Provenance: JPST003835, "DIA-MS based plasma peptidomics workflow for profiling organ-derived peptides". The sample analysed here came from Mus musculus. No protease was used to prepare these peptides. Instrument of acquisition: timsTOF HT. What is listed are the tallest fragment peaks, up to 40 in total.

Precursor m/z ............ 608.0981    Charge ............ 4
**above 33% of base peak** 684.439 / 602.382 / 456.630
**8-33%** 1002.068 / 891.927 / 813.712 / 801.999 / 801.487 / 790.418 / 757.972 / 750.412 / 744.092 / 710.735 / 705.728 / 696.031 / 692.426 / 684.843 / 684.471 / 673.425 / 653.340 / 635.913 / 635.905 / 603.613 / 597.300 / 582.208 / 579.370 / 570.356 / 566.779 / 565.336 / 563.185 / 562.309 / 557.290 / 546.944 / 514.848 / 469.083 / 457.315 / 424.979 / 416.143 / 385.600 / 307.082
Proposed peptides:
  VTVQDGDLSFPLESVKKLKGLR: 0.90
Mods: none
Monoisotopic mass: 2428.3690 Da
Precursor error: -2.3 ppm
Intensity explained: 39%
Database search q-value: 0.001
From protein: Guanylin (Guca2a, P33680)
Protein positions: 22-43
Taxon: Mus musculus
Order taken from the database: V1-V3, Q4-L8, S14-R22
Interpreted peaks: 514.85 y9^2 | 579.37 y10^2 +E | 635.91 y11^2 +L | 684.44 y12^2 +P | 456.63 y12^3 | 757.97 y13^2 +F | 801.49 y14^2 +S | 710.74 y19^3 | 416.14 internal-QDGD